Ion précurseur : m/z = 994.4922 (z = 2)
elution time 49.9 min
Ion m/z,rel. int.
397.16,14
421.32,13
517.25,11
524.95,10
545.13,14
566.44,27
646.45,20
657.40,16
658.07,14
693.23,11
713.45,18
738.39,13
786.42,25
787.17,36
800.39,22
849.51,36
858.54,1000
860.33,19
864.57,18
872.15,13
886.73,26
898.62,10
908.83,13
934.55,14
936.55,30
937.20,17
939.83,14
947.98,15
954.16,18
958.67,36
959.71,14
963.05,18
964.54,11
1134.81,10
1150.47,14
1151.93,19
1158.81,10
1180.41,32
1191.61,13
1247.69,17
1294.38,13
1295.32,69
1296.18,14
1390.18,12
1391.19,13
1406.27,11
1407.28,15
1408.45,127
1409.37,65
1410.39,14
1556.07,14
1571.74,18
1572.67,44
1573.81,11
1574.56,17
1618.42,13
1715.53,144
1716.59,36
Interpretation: [Carbamidomethyl]-NTPPILDSDGTYFLYSK [70%]
Neutral mass: 1986.970 Da
Annotated peaks:
- y15-H2O^2+, 849.51
- y15^2+, 858.54
- y10, 1180.41
- y11, 1295.32
- y11 isotope, 1296.18
- y12, 1408.45
- y12 isotope, 1409.37
- y15, 1715.53
- y15 isotope, 1716.59

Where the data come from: Biological source: Mus musculus. The sample: material: heart ventricle lysate. Digestion enzyme: trypsin. The instrument in this experiment was LTQ Orbitrap Discovery; ions were fragmented by CID. Fragment tolerance: 0.5 m/z.